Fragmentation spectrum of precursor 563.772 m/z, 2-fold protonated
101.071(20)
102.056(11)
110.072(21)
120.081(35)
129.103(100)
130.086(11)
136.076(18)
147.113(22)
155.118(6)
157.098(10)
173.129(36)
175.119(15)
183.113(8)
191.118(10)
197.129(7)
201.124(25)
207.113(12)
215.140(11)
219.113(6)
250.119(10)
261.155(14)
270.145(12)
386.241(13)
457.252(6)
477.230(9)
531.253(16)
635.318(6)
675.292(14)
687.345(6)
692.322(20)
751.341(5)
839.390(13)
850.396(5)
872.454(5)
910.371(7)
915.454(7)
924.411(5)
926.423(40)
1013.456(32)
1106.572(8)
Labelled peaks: y1 147.113, y2 261.155, y4 477.230, y6 692.322, y7 839.390, y8 926.423, y9 1013.456, b2 201.124, y1-H2O 129.103, y1-NH3 130.086, y6-NH3 675.292, b2-H2O 183.113, b3-H2O 270.145, a2 173.129, immonium Q 101.071, immonium E 102.056, immonium F 120.081
Potential peptides:
- LSSFQSSENK: 99%
Mods: none | Formula: C47H75N13O19 | Explained intensity: 66% | Bond coverage: 7 of 9 | Taxon: Trypanosoma brucei | Precursor neutral mass: 1125.529 Da

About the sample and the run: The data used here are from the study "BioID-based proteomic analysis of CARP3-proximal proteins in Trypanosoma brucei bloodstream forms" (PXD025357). Sample organism: Trypanosoma brucei. The sample: material: cells; time: bloodstream form. Peptides were produced with trypsin as the protease. For these measurements the instrument was Q Exactive. Fragment peaks have been charge-reduced to 1+ wherever their charge could be determined.